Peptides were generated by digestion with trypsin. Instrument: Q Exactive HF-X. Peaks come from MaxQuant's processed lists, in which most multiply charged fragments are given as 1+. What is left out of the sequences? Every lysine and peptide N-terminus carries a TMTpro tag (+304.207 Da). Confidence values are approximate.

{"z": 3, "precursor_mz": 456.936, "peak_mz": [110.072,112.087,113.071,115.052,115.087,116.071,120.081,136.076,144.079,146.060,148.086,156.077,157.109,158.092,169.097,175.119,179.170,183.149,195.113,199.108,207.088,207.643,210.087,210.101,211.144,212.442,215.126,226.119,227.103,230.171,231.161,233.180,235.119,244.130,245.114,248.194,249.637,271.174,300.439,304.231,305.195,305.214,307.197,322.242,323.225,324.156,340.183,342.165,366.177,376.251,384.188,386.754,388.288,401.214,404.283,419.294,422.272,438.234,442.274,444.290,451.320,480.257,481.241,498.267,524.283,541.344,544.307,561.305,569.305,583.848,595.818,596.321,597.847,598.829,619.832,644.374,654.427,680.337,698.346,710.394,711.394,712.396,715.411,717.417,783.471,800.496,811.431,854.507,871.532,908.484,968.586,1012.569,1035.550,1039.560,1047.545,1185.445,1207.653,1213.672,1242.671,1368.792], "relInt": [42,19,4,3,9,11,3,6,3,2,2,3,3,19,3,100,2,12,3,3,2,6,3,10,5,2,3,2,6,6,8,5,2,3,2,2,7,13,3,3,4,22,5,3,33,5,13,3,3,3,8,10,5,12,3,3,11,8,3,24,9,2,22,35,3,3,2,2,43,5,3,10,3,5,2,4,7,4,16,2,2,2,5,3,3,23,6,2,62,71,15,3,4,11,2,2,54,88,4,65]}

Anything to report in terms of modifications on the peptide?
The answer is no.

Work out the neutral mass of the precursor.
The m/z less the proton mass (1.00728), all multiplied by 3, is 1367.786 Da.

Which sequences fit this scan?
RPLEAPPER (prob. 0.99)

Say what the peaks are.
112.09	imm R-NH3
157.11	y1-H2O
158.09	y1-NH3
169.10	AP internal
175.12	y1
183.15	PL-CO internal
195.11	PP internal
199.11	PE-CO internal
211.14	PL internal
227.10	PE internal
231.16	b1^2
249.64	y4^2
271.17	b2-NH3^2
305.21	whole tag
324.16	PPE internal
384.19	y3-NH3
401.21	y3
480.26	y4-H2O
481.24	y4-NH3
498.27	y4
541.34	b2-NH3
569.31	y5
597.85	b8^2
654.43	b3-NH3
680.34	y6-H2O
698.35	y6
783.47	b4-NH3
800.50	b4
811.43	y7
854.51	b5-NH3
871.53	b5
908.48	y8
968.59	b6
1368.79	parent

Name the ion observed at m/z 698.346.
At m/z 698.346: y6, corresponding to the last 6 residues (EAPPER), charge 1+.